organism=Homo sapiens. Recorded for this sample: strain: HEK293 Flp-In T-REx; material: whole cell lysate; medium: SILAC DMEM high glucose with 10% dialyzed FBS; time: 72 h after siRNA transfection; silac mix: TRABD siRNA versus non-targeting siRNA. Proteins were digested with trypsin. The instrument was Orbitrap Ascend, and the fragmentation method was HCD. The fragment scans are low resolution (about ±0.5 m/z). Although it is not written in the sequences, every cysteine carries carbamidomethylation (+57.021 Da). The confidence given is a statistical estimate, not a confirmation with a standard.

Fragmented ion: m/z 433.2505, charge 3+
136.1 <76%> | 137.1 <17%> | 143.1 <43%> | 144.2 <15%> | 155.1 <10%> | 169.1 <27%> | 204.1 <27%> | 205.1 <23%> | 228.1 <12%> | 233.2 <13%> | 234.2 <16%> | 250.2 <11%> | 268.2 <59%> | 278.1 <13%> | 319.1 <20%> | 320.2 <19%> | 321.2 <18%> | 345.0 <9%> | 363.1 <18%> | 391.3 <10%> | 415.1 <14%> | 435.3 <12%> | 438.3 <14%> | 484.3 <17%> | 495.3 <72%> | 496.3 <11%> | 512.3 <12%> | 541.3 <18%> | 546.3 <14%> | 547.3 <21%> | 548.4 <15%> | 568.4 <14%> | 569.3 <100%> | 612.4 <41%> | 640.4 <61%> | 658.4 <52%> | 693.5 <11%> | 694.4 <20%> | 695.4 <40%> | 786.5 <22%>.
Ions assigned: 136.1 = imm Y | 155.1 = y1 | 250.2 = b2-H2O or y2-H2O | 268.2 = b2 or y2 | 438.3 = y4 | 484.3 = a4 | 495.3 = y5 | 496.3 = y5 isotope | 512.3 = b4 | 541.3 = a5 | 569.3 = b5 | 640.4 = b6 | 658.4 = y6 | 786.5 = y8
Hits:
* R[Label:13C(6)15N(4)]TPFGAYGGLLK[Label:13C(6)15N(2)] [99%]
Monoisotopic mass: 1296.7309 Da
Cleavages seen: 6 of 11
Protein match: 3-ketoacyl-CoA thiolase, mitochondrial (ACAA2, P42765)
Stretches of unproven order: R1-F4, G9-L11